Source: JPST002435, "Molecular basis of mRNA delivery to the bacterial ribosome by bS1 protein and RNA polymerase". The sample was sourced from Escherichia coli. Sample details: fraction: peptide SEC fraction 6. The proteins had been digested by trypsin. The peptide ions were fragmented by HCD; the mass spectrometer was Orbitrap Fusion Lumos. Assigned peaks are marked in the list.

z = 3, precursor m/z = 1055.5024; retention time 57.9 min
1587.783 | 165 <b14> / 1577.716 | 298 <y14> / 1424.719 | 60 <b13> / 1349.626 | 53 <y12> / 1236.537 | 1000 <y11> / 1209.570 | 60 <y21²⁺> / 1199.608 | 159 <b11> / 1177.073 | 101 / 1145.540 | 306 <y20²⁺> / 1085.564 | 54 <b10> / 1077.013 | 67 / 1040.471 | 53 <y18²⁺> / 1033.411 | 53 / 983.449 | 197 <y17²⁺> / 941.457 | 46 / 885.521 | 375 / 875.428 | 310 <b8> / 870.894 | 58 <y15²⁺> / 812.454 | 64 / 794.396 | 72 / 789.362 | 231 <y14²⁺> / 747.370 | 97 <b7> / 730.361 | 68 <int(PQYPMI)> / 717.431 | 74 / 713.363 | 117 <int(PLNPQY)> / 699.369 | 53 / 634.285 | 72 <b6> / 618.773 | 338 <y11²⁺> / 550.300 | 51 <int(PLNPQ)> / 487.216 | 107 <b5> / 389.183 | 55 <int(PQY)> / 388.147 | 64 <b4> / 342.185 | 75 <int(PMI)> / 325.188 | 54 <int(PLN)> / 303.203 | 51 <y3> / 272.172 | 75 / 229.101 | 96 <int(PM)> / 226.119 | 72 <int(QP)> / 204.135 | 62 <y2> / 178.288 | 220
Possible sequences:
- DSGQVFLQPLNPQYPMIPC[+57.0215]NESC[+57.0215]SVVGK: very likely, 90%
Chemical formula: C137H214N36O44S3
Backbone bonds with an ion: 13 of 27
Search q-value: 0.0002
Stretches of unproven order: D1-Q4, P9-L10, P12-Q13, P15-M16, P18-V25, G27-K28